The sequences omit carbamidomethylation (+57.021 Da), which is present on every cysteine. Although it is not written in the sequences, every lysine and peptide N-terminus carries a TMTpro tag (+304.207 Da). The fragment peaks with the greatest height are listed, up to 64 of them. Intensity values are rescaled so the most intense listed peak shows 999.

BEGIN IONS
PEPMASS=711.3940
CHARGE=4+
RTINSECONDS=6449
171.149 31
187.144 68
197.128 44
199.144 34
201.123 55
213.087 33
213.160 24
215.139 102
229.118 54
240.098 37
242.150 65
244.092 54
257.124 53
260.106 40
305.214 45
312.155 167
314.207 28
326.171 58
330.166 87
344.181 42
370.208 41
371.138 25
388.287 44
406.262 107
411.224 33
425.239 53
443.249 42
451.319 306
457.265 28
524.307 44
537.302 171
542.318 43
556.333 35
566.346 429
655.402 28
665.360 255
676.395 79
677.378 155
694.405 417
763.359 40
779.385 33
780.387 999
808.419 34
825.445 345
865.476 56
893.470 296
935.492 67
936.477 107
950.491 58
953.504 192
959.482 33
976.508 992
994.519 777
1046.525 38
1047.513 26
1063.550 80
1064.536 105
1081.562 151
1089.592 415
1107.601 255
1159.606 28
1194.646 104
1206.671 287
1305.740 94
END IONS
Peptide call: TMQDITLVVETLLQQMQDK
Chance of being right: 0.99
Formula: C111[13C]14H214N26[15N]4O39S2 | Monoisotopic mass: 2841.5477 Da | Precursor error: -0.3 ppm | Intensity explained: 89% | Bonds covered: 16 of 18 | Protein: Heat shock factor-binding protein 1 (Hsbp1, Q8K3X8) | Protein positions: 8-26 | Species: Rattus norvegicus | Observed mass: 2841.547 Da
Fragment matches: 171.149 [internal-VV-CO], 187.144 [internal-IT-CO], 197.128 [internal-IT-H2O], 199.144 [internal-VV], 201.123 [internal-DI-CO], 213.160 [internal-LV], 215.139 [internal-IT], 229.118 [internal-DI], 242.150 [internal-LQ], 244.092 [internal-QD], 257.124 [internal-QQ], 260.106 [internal-MQ], 305.214 [cleaved tag], 312.155 [internal-DIT-H2O], 314.207 [internal-TLV], 326.171 [internal-ETL-H2O], 330.166 [internal-DIT], 344.181 [internal-ETL], 370.208 [internal-LQQ], 406.262 [b1], 443.249 [internal-DITL], 451.319 [y1], 457.265 [internal-ETLL], 537.302 [b2], 566.346 [y2], 665.360 [b3], 676.395 [y3-H2O], 677.378 [y3-NH3], 694.405 [y3], 763.359 [b4-NH3], 780.387 [b4], 808.419 [y4-NH3], 825.445 [y4], 865.476 [a5], 893.470 [b5], 935.492 [y5-H2O], 936.477 [y5-NH3], 953.504 [y5], 976.508 [b6-H2O], 994.519 [b6], 1063.550 [y6-H2O], 1064.536 [y6-NH3], 1081.562 [y6], 1107.601 [b7], 1194.646 [y7], 1206.671 [b8], 1305.740 [b9]

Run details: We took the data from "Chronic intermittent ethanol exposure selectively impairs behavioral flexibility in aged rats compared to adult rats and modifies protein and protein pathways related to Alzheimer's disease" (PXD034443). The specimen is from Rattus norvegicus. The sample was digested using trypsin. Spectra from Q Exactive HF.